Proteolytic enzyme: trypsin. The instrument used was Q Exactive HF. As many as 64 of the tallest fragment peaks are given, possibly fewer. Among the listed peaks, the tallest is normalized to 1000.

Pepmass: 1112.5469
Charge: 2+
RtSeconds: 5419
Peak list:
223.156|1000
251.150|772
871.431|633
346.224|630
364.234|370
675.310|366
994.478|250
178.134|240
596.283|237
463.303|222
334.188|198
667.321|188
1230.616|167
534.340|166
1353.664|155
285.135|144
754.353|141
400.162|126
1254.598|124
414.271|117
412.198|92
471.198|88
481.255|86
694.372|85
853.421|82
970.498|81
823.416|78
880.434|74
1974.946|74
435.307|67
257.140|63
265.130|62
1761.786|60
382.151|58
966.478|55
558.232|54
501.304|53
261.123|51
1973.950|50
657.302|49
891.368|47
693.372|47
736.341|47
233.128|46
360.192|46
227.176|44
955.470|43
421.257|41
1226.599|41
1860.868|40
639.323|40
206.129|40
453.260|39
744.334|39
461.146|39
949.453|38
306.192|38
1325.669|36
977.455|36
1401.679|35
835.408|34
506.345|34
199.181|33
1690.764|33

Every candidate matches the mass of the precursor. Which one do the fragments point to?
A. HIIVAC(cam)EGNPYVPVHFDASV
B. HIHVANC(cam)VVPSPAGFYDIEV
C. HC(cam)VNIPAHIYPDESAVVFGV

Answer: A
Number of matched b and y ions: 19 for A, 2 for B and 0 for C.

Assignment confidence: 0.99
Annotation: y6 = 675.310, y8 = 871.431, y9 = 970.498, y11 = 1230.616, y13 = 1401.679, y15 = 1690.764, y16 = 1761.786, y17 = 1860.868, y18 = 1973.950, b2 = 251.150, b3 = 364.234, b4 = 463.303, b5 = 534.340, b6 = 694.372, b7 = 823.416, b8 = 880.434, b9 = 994.478, b11 = 1254.598, b12 = 1353.664, y6-H2O = 657.302, y8-H2O = 853.421, b3-H2O = 346.224, b9-NH3 = 977.455, b15-NH3²⁺ = 835.408, a2 = 223.156, a4 = 435.307, a5 = 506.345, a9 = 966.478, a11 = 1226.599, a12 = 1325.669, int(II-CO) = 199.181, int(II) = 227.176, int(PY-CO) = 233.128, int(HF-CO) = 257.140, int(PY) = 261.123, int(HF) = 285.135, int(PVH) = 334.188, int(PYV) = 360.192, int(HFD) = 400.162, int(C(cam)EGN) = 461.146, int(HFDA) = 471.198, int(PVHF) = 481.255, int(PVHFD) = 596.283, int(PVHFDA) = 667.321, int(PYVPVH) = 693.372, y18 13C = 1974.946